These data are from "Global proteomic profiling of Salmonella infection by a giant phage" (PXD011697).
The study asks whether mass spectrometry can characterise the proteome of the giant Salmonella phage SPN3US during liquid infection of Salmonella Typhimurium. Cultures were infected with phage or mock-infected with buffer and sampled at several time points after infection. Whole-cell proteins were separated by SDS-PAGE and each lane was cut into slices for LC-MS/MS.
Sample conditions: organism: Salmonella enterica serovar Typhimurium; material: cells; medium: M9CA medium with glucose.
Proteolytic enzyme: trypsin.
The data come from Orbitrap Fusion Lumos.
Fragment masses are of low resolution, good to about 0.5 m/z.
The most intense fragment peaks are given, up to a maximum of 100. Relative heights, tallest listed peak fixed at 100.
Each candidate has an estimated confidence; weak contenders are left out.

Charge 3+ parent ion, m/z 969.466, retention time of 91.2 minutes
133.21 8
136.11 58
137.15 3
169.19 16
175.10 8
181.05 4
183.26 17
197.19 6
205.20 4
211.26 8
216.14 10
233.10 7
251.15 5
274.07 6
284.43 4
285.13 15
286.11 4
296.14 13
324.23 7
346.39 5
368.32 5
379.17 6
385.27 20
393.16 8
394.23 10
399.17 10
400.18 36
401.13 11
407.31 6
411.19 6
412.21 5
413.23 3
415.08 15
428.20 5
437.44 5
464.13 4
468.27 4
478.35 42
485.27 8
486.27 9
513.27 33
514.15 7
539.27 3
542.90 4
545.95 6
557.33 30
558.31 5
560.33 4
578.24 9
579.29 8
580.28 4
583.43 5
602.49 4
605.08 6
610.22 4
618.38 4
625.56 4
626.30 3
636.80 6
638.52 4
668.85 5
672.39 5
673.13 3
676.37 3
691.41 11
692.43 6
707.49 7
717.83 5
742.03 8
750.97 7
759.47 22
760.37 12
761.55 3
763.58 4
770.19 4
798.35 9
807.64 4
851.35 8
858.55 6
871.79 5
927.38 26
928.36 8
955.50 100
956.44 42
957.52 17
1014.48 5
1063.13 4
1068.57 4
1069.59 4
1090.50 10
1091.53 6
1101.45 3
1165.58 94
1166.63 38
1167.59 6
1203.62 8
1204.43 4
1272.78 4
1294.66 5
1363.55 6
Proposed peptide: FHDIPGMEYLC(+57.02)YSQPLPVSDATPLR 99%
Modifications: carbamidomethylation on C11; Molecular formula: C131H196N32O39S2; Calculated monoisotopic mass: 2905.3779 Da; Share of listed intensity explained: 62%; Cleavages seen: 19 of 24; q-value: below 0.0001
Annotation: y1 +R at 175.10 | y3 +PL at 385.27 | y4 +T at 486.27 | y5 +A at 557.33 | y6 +D at 672.39 | y7 +S at 759.47 | y8 +V at 858.55 | y9 +P at 955.50 | y9++ at 478.35 | y10 +L at 1068.57 | y11 +P at 1165.58 | b2 +FH at 285.13 | b3 +D at 400.18 | b4 +I at 513.27 | b5 +P at 610.22 | b7 +GM at 798.35 | b8 +E at 927.38 | b9 +Y at 1090.50 | b10 +L at 1203.62 | b11 +C(+57.02) at 1363.55 | y4-H2O at 468.27 | a4 at 485.27 | imm. Y at 136.11 | b3 isotope at 401.13 | b4 isotope at 514.15 | y5 isotope at 558.31 | y7 isotope at 760.37 | b8 isotope at 928.36 | y9 isotope at 956.44 | b9 isotope at 1091.53 | y11 isotope at 1166.63 | b10 isotope at 1204.43